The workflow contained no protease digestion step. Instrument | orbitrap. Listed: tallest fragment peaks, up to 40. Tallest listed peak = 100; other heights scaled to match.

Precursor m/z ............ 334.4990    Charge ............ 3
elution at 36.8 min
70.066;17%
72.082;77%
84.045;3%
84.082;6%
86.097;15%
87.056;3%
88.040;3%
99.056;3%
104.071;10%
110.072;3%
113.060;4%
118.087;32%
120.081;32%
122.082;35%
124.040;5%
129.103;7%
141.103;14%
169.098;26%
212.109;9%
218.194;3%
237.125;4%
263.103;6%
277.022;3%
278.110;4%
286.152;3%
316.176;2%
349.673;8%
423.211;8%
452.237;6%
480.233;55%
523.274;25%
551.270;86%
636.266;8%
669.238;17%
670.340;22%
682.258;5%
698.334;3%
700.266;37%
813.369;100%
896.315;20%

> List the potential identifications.
REHGAFDAV
Confidence: 0.99

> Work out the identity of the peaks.
ion	m/z
immonium V	72.082
immonium E-H2O	84.045
immonium D	88.040
immonium H	110.072
y1	118.087
immonium F	120.081
b3²⁺	212.109
int(FD)	263.103
b2	286.152
b6²⁺	349.673
b3	423.211
a4	452.237
b4	480.233
a5	523.274
b5	551.270
a6	670.340
b6	698.334
b7	813.369